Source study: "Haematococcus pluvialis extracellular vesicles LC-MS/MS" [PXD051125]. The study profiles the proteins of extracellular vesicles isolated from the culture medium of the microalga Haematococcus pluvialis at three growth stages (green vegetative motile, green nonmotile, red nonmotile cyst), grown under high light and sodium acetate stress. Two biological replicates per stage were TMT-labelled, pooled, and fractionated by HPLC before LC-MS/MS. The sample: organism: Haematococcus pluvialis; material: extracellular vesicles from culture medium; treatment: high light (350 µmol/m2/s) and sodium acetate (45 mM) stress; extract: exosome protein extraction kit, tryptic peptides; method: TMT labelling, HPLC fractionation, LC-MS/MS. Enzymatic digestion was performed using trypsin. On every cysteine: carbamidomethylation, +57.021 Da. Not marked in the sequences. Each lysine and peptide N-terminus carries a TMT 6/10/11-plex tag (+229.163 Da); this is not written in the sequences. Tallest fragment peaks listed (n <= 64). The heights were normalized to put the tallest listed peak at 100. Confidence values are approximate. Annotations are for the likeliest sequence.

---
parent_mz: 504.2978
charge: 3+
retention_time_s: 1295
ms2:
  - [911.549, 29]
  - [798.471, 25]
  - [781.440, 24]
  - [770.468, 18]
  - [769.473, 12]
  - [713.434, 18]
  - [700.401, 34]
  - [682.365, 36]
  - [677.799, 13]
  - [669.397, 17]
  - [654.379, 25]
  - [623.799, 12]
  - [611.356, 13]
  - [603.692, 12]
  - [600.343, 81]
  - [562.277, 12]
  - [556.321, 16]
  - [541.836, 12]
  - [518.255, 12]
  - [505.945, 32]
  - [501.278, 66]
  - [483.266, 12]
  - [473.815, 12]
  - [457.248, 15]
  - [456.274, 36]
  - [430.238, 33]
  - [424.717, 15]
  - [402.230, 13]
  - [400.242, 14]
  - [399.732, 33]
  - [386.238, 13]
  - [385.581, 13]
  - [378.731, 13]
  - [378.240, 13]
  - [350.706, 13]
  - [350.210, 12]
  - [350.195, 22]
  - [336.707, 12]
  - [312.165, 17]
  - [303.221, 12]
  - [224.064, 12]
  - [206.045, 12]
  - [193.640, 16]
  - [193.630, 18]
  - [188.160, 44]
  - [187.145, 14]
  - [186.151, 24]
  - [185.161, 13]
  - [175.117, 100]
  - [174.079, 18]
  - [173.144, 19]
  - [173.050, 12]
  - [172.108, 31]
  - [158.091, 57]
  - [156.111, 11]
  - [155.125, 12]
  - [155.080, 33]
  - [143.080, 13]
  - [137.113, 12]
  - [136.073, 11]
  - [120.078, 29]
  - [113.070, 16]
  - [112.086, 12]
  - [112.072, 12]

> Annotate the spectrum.
175.12: y1 +R
430.24: y4 +TPG
501.28: y5 +A
600.34: y6 +V
713.43: y7 +I
193.64: b1 2+ +R
798.47: b5
399.73: b5 2+
911.55: b6 +I
456.27: b6 2+
158.09: y1-NH3
312.17: y3-NH3
483.27: y5-H2O
682.37: b4-NH3
781.44: b5-NH3
770.47: a5
155.08: PG internal
112.09: imm(R-NH3)

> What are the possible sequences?
1. RSPEVIVATPGR, firm, 99%

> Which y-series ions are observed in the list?
y1, y4, y5, y6 and y7.

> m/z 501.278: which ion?
It is y5 at m/z 501.278: the last 5 residues (ATPGR), charge 1+.

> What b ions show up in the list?
b1, b5 and b6.